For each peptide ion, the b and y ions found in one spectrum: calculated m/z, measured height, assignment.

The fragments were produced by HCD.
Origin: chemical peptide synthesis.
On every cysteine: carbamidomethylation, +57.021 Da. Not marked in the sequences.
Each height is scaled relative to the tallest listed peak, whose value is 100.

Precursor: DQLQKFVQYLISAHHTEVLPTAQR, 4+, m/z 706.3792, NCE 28
mz:175.119 | relInt:4 | ion:y1
mz:244.093 | relInt:35 | ion:b2
mz:286.661 | relInt:29 | ion:y5++
mz:343.203 | relInt:3 | ion:y6++
mz:357.177 | relInt:7 | ion:b3
mz:374.215 | relInt:5 | ion:y3
mz:380.703 | relInt:3 | ion:b6++
mz:430.237 | relInt:5 | ion:b7++
mz:475.262 | relInt:9 | ion:y4
mz:485.235 | relInt:6 | ion:b4
mz:494.267 | relInt:8 | ion:b8++
mz:520.615 | relInt:1 | ion:y14+++
mz:572.315 | relInt:100 | ion:y5
mz:575.798 | relInt:17 | ion:b9++
mz:576.312 | relInt:19 | ion:y10++
mz:612.664 | relInt:3 | ion:y16+++
mz:613.330 | relInt:5 | ion:b5
mz:632.340 | relInt:6 | ion:b10++
mz:637.336 | relInt:2 | ion:b16+++
mz:644.841 | relInt:10 | ion:y11++
mz:655.350 | relInt:2 | ion:y17+++
mz:680.360 | relInt:27 | ion:y12++
mz:685.399 | relInt:15 | ion:y6
mz:688.373 | relInt:2 | ion:y18+++
mz:713.372 | relInt:16 | ion:b18+++
mz:723.876 | relInt:42 | ion:y13++
mz:732.398 | relInt:2 | ion:b12++
mz:751.067 | relInt:2 | ion:b19+++
mz:760.399 | relInt:13 | ion:b6
mz:780.094 | relInt:8 | ion:y20+++
mz:780.418 | relInt:87 | ion:y14++
mz:784.468 | relInt:9 | ion:y7
mz:817.101 | relInt:10 | ion:b21+++
mz:822.780 | relInt:5 | ion:y21+++
mz:836.446 | relInt:1 | ion:b14++
mz:836.960 | relInt:36 | ion:y15++
mz:859.467 | relInt:15 | ion:b7
mz:860.475 | relInt:24 | ion:y22+++
mz:904.976 | relInt:2 | ion:b15++
mz:913.510 | relInt:6 | ion:y8
mz:918.492 | relInt:38 | ion:y16++
mz:955.500 | relInt:2 | ion:b16++
mz:982.521 | relInt:8 | ion:y17++
mz:987.526 | relInt:18 | ion:b8
mz:1014.558 | relInt:12 | ion:y9
mz:1020.021 | relInt:6 | ion:b17++
mz:1032.055 | relInt:3 | ion:y18++
mz:1069.555 | relInt:14 | ion:b18++
mz:1105.589 | relInt:5 | ion:y19++
mz:1126.097 | relInt:5 | ion:b19++
mz:1150.589 | relInt:8 | ion:b9
mz:1151.617 | relInt:13 | ion:y10
mz:1169.637 | relInt:2 | ion:y20++
mz:1263.673 | relInt:4 | ion:b10

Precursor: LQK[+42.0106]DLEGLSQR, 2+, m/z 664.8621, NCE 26
mz:175.119 | relInt:6 | ion:y1
mz:242.150 | relInt:48 | ion:b2
mz:303.178 | relInt:6 | ion:y2
mz:390.210 | relInt:29 | ion:y3
mz:412.255 | relInt:27 | ion:b3
mz:503.294 | relInt:6 | ion:y4
mz:527.282 | relInt:12 | ion:b4
mz:544.291 | relInt:22 | ion:y9++
mz:560.315 | relInt:46 | ion:y5
mz:608.320 | relInt:25 | ion:y10++
mz:640.366 | relInt:7 | ion:b5
mz:689.358 | relInt:33 | ion:y6
mz:769.409 | relInt:7 | ion:b6
mz:802.442 | relInt:24 | ion:y7
mz:826.430 | relInt:3 | ion:b7
mz:917.469 | relInt:57 | ion:y8
mz:939.515 | relInt:5 | ion:b8
mz:1026.547 | relInt:1 | ion:b9
mz:1087.574 | relInt:100 | ion:y9
mz:1215.633 | relInt:1 | ion:y10

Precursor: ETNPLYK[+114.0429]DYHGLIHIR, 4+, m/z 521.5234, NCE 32
mz:175.119 | relInt:13 | ion:y1
mz:213.135 | relInt:5 | ion:y3++
mz:231.098 | relInt:7 | ion:b2
mz:269.677 | relInt:3 | ion:y4++
mz:282.508 | relInt:5 | ion:y7+++
mz:288.203 | relInt:9 | ion:y2
mz:336.863 | relInt:16 | ion:y8+++
mz:345.140 | relInt:5 | ion:b3
mz:354.729 | relInt:8 | ion:y6++
mz:375.205 | relInt:2 | ion:y9+++
mz:423.259 | relInt:25 | ion:y7++
mz:425.262 | relInt:29 | ion:y3
mz:442.193 | relInt:3 | ion:b4
mz:455.918 | relInt:5 | ion:y10+++
mz:504.791 | relInt:43 | ion:y8++
mz:510.272 | relInt:32 | ion:y11+++
mz:538.256 | relInt:2 | ion:b8++
mz:538.346 | relInt:22 | ion:y4
mz:547.967 | relInt:11 | ion:y12+++
mz:562.304 | relInt:24 | ion:y9++
mz:580.318 | relInt:100 | ion:y13+++
mz:618.332 | relInt:4 | ion:y14+++
mz:651.430 | relInt:9 | ion:y5
mz:683.373 | relInt:37 | ion:y10++
mz:708.452 | relInt:57 | ion:y6
mz:764.905 | relInt:77 | ion:y11++
mz:821.447 | relInt:28 | ion:y12++
mz:845.510 | relInt:10 | ion:y7
mz:869.973 | relInt:13 | ion:y13++
mz:1008.574 | relInt:6 | ion:y8
mz:1123.601 | relInt:7 | ion:y9

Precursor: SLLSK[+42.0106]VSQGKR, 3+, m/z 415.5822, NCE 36
mz:175.119 | relInt:27 | ion:y1
mz:201.123 | relInt:28 | ion:b2
mz:288.167 | relInt:2 | ion:y5++
mz:303.214 | relInt:2 | ion:y2
mz:337.701 | relInt:3 | ion:y6++
mz:360.235 | relInt:12 | ion:y3
mz:422.754 | relInt:10 | ion:y7++
mz:466.270 | relInt:19 | ion:y8++
mz:488.294 | relInt:11 | ion:y4
mz:522.812 | relInt:2 | ion:y9++
mz:575.326 | relInt:100 | ion:y5
mz:674.394 | relInt:78 | ion:y6
mz:844.500 | relInt:18 | ion:y7
mz:931.532 | relInt:24 | ion:y8

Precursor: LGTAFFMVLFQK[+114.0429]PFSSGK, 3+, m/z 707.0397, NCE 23
mz:147.113 | relInt:7 | ion:y1
mz:171.113 | relInt:19 | ion:b2
mz:272.160 | relInt:17 | ion:b3
mz:343.198 | relInt:16 | ion:b4
mz:490.266 | relInt:10 | ion:b5
mz:496.762 | relInt:7 | ion:y8++
mz:570.296 | relInt:25 | ion:y9++
mz:622.320 | relInt:47 | ion:y6
mz:626.838 | relInt:12 | ion:y10++
mz:676.372 | relInt:13 | ion:y11++
mz:741.892 | relInt:29 | ion:y12++
mz:815.427 | relInt:50 | ion:y13++
mz:864.457 | relInt:14 | ion:y7
mz:888.961 | relInt:100 | ion:y14++
mz:924.479 | relInt:31 | ion:y15++
mz:975.003 | relInt:45 | ion:y16++
mz:980.527 | relInt:10 | ion:b9
mz:992.516 | relInt:14 | ion:y8
mz:1003.514 | relInt:54 | ion:y17++
mz:1139.584 | relInt:11 | ion:y9
mz:1252.668 | relInt:9 | ion:y10

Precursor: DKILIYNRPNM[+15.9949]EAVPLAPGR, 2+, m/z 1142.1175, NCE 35
mz:175.119 | relInt:60 | ion:y1
mz:329.193 | relInt:100 | ion:y3
mz:357.213 | relInt:20 | ion:b3
mz:400.230 | relInt:40 | ion:y4
mz:470.297 | relInt:40 | ion:b4
mz:583.381 | relInt:20 | ion:b5
mz:610.367 | relInt:100 | ion:y6
mz:780.473 | relInt:40 | ion:y8
mz:1084.604 | relInt:40 | ion:y19++

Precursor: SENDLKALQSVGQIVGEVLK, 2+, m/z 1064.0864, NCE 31
mz:147.113 | relInt:14 | ion:y1
mz:260.197 | relInt:23 | ion:y2
mz:359.265 | relInt:22 | ion:y3
mz:545.329 | relInt:64 | ion:y5
mz:644.398 | relInt:34 | ion:y6
mz:687.331 | relInt:60 | ion:b6
mz:757.482 | relInt:25 | ion:y7
mz:758.368 | relInt:44 | ion:b7
mz:871.452 | relInt:41 | ion:b8
mz:942.562 | relInt:100 | ion:y9
mz:999.511 | relInt:31 | ion:b9
mz:1041.630 | relInt:35 | ion:y10
mz:1128.662 | relInt:79 | ion:y11
mz:1185.611 | relInt:28 | ion:b11
mz:1256.721 | relInt:76 | ion:y12
mz:1369.805 | relInt:69 | ion:y13
mz:1440.842 | relInt:77 | ion:y14

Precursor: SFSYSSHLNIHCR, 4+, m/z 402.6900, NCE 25
mz:175.119 | relInt:5 | ion:y1
mz:235.108 | relInt:12 | ion:b2
mz:236.608 | relInt:3 | ion:y3++
mz:317.164 | relInt:2 | ion:y7+++
mz:335.150 | relInt:7 | ion:y2
mz:346.175 | relInt:2 | ion:y8+++
mz:375.186 | relInt:8 | ion:y9+++
mz:406.713 | relInt:4 | ion:y6++
mz:429.540 | relInt:12 | ion:y10+++
mz:458.551 | relInt:32 | ion:y11+++
mz:472.209 | relInt:13 | ion:y3
mz:475.243 | relInt:24 | ion:y7++
mz:518.759 | relInt:16 | ion:y8++
mz:562.275 | relInt:100 | ion:y9++
mz:585.293 | relInt:6 | ion:y4
mz:643.807 | relInt:22 | ion:y10++
mz:687.323 | relInt:12 | ion:y11++
mz:699.336 | relInt:14 | ion:y5
mz:812.420 | relInt:10 | ion:y6

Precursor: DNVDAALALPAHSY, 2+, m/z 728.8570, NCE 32
mz:182.081 | relInt:11 | ion:y1
mz:230.077 | relInt:63 | ion:b2
mz:269.113 | relInt:3 | ion:y2
mz:329.146 | relInt:13 | ion:b3
mz:406.172 | relInt:34 | ion:y3
mz:444.173 | relInt:11 | ion:b4
mz:477.209 | relInt:6 | ion:y4
mz:515.210 | relInt:10 | ion:b5
mz:574.262 | relInt:100 | ion:y5
mz:586.247 | relInt:16 | ion:b6
mz:638.320 | relInt:1 | ion:b13++
mz:687.346 | relInt:24 | ion:y6
mz:699.331 | relInt:6 | ion:b7
mz:758.383 | relInt:22 | ion:y7
mz:770.368 | relInt:7 | ion:b8
mz:871.467 | relInt:17 | ion:y8
mz:883.452 | relInt:2 | ion:b9
mz:942.504 | relInt:12 | ion:y9
mz:1013.541 | relInt:7 | ion:y10
mz:1128.568 | relInt:10 | ion:y11